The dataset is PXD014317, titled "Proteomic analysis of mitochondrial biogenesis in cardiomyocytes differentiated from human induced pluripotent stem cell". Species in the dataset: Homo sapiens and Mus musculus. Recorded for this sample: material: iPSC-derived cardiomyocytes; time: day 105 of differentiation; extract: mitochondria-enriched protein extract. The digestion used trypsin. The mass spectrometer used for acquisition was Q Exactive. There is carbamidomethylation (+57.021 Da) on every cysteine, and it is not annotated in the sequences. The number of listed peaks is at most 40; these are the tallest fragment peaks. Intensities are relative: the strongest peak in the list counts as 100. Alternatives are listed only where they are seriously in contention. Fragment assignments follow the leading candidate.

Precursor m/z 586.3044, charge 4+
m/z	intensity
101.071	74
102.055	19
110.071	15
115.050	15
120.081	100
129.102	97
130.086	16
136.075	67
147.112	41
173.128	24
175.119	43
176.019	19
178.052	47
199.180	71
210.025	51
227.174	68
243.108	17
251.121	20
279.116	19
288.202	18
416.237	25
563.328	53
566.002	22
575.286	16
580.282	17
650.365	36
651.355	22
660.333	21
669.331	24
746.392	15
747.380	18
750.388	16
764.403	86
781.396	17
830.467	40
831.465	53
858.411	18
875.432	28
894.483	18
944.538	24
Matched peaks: 175.119: y_1 +R, 288.202: y_2 +L, 563.328: y_4 +FQ, 650.365: y_5 +S, 764.403: y_6 +N, 575.286: b_10(2+), 669.331: b_12(2+) +TS, 746.392: y_6-H2O, 747.380: y_6-NH3, 875.432: y_7-NH3, 781.396: b_14-NH3(2+), 101.071: Q immonium, 102.055: E immonium, 120.081: F immonium, 136.075: Y immonium
Sequence: KAASEYEKEITSLQNSFQLR (90%)
Modified residues: none; Chemical formula: C102H164N28O35; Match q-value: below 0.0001; Species: Homo sapiens; Precursor neutral mass: 2341.188 Da; Residues whose order the peaks leave open: K1-I10, T11-S12, L13-Q14, F17-Q18